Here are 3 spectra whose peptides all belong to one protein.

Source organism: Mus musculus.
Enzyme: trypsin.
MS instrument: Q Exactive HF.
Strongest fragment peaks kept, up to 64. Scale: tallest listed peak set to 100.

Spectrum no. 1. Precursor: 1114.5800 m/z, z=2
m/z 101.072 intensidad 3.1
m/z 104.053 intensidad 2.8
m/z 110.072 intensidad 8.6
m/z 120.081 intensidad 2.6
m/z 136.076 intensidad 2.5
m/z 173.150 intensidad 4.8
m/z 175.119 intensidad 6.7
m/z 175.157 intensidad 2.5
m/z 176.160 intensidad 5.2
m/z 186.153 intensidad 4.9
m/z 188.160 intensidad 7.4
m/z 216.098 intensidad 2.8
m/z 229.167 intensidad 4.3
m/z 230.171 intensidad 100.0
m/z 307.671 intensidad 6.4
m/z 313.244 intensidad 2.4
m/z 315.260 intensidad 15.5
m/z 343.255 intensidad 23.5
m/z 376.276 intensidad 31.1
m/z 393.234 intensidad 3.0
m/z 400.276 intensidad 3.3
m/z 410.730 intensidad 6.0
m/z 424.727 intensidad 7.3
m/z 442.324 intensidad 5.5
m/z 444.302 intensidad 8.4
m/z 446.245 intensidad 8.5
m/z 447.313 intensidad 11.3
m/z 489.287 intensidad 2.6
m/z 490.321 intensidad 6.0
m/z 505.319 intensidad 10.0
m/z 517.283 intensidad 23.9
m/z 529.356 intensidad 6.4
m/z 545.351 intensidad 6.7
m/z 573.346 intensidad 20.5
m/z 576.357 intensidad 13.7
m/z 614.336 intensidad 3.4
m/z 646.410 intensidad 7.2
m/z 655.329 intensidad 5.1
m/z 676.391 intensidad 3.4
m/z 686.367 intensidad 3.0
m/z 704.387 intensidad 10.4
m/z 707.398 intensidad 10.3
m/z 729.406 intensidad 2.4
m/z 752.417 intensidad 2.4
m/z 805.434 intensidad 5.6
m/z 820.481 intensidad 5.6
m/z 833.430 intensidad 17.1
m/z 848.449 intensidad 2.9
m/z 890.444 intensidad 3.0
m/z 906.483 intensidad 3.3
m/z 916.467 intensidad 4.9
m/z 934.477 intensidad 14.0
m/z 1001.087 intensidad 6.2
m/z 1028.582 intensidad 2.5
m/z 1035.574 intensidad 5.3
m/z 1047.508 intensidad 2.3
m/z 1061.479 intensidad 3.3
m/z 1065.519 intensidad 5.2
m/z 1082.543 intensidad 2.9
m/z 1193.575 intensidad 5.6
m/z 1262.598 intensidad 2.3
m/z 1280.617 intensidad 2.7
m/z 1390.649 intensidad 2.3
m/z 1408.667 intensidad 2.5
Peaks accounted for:
- 376.276: y1 +K(+229.16)
- 505.319: y2 +E
- 576.357: y3 +A
- 707.398: y4 +M
- 820.481: y5 +L
- 1035.574: y7 +SQ
- 343.255: b1 +(+229.16)-L
- 444.302: b2 +T
- 573.346: b3 +E
- 704.387: b4 +M
- 833.430: b5 +E
- 934.477: b6 +T
- 1065.519: b7 +M
- 1193.575: b8 +Q
- 1280.617: b9 +S
- 1408.667: b10 +Q
- 916.467: b6-H2O
- 1047.508: b7-H2O
- 1262.598: b9-H2O
- 1390.649: b10-H2O
- 315.260: a1
- 545.351: a3
- 676.391: a4
- 805.434: a5
- 906.483: a6
- 216.098: internal QS
- 101.072: immonium Q
- 104.053: immonium M
- 230.171: tag ion
Candidate sequences: {"(+229.16)-LTEMETMQSQLMAEK(+229.16)": 0.99}

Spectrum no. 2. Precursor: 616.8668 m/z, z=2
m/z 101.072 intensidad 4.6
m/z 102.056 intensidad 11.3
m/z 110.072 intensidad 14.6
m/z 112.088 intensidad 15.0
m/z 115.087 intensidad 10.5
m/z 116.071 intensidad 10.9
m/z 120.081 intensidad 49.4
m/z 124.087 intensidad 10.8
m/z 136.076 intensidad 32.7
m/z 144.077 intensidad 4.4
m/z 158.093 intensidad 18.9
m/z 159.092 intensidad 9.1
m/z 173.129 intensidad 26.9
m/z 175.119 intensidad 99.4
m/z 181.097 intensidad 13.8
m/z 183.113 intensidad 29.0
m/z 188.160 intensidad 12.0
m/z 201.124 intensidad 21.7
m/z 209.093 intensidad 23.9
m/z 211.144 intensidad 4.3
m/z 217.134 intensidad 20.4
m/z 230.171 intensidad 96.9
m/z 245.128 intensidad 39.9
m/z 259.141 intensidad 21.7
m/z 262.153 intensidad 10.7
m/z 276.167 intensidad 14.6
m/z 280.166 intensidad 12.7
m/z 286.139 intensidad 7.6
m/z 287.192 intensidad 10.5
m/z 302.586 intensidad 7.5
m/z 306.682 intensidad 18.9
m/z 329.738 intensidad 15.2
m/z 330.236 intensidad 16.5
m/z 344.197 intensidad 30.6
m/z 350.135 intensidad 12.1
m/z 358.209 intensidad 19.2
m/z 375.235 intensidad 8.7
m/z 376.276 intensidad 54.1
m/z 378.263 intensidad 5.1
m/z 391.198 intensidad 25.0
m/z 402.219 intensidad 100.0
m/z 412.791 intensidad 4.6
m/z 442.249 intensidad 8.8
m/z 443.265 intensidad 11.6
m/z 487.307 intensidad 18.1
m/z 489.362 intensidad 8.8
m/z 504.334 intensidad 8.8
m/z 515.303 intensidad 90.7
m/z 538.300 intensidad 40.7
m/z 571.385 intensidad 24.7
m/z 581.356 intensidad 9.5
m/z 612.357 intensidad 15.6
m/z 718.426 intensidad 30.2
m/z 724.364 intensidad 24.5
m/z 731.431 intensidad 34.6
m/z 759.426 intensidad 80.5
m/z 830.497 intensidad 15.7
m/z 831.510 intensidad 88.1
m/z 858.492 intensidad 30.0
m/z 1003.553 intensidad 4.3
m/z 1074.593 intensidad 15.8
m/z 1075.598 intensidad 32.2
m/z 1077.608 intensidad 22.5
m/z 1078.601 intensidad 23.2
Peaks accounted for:
- 175.119: y1 +R
- 276.167: y2 +T
- 375.235: y3 +V
- 718.426: y6 +PFV
- 831.510: y7 +L
- 287.192: b1 +(+229.16)-G
- 402.219: b2 +D
- 515.303: b3 +L
- 612.357: b4 +P
- 759.426: b5 +F
- 858.492: b6 +V
- 158.093: y1-NH3
- 259.141: y2-NH3
- 358.209: y3-NH3
- 487.307: a3
- 731.431: a5
- 830.497: a6
- 173.129: internal VT-CO
- 183.113: internal VT-H2O
- 201.124: internal VT
- 211.144: internal LP
- 217.134: internal PF-CO
- 245.128: internal PF
- 344.197: internal PFV
- 443.265: internal PFVV
- 112.088: immonium R-NH3
- 120.081: immonium F
- 230.171: tag ion
Candidate sequences: {"(+229.16)-GDLPFVVTR": 0.99}

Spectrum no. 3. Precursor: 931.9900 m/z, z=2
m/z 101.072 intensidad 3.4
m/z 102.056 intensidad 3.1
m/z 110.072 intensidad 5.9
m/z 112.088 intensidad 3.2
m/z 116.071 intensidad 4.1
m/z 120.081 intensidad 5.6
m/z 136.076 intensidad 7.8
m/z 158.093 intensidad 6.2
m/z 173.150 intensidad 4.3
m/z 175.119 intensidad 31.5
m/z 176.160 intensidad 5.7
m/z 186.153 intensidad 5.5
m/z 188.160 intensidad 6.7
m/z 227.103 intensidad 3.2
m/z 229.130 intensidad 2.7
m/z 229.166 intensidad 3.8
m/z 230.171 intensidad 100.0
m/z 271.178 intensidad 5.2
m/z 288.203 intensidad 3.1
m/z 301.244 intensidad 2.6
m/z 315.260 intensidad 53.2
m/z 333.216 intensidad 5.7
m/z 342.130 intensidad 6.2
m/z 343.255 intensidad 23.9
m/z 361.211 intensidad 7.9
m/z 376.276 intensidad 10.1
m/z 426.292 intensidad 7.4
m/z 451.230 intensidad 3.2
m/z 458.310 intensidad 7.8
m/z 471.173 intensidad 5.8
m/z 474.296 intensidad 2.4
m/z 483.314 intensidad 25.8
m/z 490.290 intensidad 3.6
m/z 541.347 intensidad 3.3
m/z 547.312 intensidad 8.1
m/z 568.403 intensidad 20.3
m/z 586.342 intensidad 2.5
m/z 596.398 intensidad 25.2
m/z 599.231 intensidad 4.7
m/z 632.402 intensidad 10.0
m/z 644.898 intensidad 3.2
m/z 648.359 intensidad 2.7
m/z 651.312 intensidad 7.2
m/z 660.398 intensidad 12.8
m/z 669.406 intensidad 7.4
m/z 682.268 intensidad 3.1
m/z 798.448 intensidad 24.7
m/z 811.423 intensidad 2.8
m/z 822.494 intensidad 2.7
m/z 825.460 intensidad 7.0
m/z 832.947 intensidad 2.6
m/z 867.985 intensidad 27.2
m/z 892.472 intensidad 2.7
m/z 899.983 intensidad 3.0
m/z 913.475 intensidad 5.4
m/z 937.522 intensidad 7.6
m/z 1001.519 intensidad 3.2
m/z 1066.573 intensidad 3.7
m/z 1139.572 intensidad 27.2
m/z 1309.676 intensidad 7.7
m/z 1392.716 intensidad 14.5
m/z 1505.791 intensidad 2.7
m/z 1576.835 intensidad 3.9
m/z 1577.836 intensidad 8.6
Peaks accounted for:
- 175.119: y1 +R
- 288.203: y2 +L
- 458.310: y4 +GL
- 343.255: b1 +(+229.16)-I
- 490.290: b2 +M(+15.99)
- 547.312: b3 +G
- 660.398: b4 +I
- 1001.519: b7 +PED
- 158.093: y1-NH3
- 271.178: y2-NH3
- 541.347: y5-CH4SO
- 669.406: y6-CH4SO
- 798.448: y7-CH4SO
- 913.475: y8-CH4SO
- 1139.572: y10-CH4SO
- 1309.676: y12-CH4SO
- 426.292: b2-CH4SO
- 483.314: b3-CH4SO
- 596.398: b4-CH4SO
- 822.494: b6-CH4SO
- 937.522: b7-CH4SO
- 315.260: a1
- 632.402: a4
- 899.983: precursor-CH4SO++
- 342.130: internal PED
- 471.173: internal PEDE
- 599.231: internal PEDEQ
- 101.072: immonium Q
- 102.056: immonium E
- 112.088: immonium R-NH3
- 230.171: tag ion
Candidate sequences: {"(+229.16)-IM(+15.99)GIPEDEQM(+15.99)GLLR": 0.99}

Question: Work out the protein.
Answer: Myosin-9 (Myh9, Q8VDD5).